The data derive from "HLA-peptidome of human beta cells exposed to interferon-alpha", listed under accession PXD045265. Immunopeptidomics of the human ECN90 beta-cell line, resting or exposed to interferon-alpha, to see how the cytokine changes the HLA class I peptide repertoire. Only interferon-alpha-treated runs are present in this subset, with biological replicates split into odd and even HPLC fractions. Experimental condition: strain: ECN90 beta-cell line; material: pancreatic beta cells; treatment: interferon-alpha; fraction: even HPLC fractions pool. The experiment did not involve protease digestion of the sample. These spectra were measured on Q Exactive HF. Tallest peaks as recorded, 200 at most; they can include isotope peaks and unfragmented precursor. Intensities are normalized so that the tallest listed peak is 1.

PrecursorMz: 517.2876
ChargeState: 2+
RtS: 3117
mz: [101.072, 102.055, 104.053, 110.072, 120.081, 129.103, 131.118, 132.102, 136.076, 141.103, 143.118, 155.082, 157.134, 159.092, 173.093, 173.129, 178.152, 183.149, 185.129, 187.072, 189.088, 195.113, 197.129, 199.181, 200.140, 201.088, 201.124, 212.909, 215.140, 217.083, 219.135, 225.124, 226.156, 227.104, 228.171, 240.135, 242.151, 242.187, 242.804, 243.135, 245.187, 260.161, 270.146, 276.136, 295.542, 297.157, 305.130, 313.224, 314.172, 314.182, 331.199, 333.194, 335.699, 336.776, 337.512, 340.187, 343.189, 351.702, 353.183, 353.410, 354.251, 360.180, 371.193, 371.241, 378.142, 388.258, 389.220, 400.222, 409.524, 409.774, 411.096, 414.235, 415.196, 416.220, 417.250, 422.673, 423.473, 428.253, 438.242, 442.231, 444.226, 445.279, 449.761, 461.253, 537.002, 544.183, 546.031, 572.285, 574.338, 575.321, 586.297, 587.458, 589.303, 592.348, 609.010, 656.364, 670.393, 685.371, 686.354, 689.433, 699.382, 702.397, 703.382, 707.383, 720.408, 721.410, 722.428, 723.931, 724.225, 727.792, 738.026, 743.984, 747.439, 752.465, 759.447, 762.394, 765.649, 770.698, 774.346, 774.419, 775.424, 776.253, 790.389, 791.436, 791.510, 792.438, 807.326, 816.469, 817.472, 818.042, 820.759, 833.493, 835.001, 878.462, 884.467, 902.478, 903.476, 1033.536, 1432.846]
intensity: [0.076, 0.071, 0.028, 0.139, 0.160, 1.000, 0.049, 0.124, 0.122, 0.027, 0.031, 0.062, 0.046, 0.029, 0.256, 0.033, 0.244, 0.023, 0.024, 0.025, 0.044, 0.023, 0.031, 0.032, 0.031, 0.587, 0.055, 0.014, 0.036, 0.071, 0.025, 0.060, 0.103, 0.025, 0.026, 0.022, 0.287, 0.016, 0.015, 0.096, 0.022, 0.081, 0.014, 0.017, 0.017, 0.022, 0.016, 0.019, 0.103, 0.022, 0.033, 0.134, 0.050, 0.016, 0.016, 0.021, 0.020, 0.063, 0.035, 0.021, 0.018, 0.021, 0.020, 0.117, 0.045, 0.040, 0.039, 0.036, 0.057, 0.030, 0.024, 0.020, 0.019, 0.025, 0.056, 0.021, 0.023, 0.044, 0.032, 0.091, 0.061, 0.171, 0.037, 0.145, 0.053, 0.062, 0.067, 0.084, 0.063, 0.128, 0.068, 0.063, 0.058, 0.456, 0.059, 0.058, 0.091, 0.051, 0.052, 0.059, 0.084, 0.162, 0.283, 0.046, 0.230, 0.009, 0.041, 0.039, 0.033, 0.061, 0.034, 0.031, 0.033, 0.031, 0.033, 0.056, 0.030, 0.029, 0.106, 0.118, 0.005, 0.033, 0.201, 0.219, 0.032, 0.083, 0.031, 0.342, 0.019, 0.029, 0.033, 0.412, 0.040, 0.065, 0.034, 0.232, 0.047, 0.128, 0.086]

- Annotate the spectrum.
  {"132.102": "y1", "260.161": "y2", "388.258": "y3", "445.279": "y4", "592.348": "y5", "720.408": "y6", "833.493": "y7", "417.250": "y7²⁺", "201.088": "b2", "314.172": "b3", "442.231": "b4", "589.303": "b5", "774.419": "b7", "902.478": "b8", "242.151": "y2-H2O", "243.135": "y2-NH3", "428.253": "y4-NH3", "575.321": "y5-NH3", "703.382": "y6-NH3", "816.469": "y7-NH3", "884.467": "b8-H2O", "173.093": "a2", "414.235": "a4", "314.182": "int(GKQ)", "333.194": "int(FGK)", "353.183": "int(ELQ-H2O)", "371.193": "int(ELQ)", "389.220": "int(LQF)", "461.253": "int(QFGK)", "101.072": "Imm-Q", "102.055": "Imm-E", "120.081": "Imm-F", "721.410": "y6 13C", "775.424": "b7 13C", "817.472": "y7-NH3 13C", "903.476": "b8 13C"}

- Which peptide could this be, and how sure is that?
  AELQFGKQI (99%)

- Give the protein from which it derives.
  Cullin-9 (CUL9, Q8IWT3), residues 1760 to 1768.

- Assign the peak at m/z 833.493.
  The signal at m/z 833.493 is annotated y7: the last 7 residues (LQFGKQI), charge 1+.

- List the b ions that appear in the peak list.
  b2, b3, b4, b5, b7 and b8.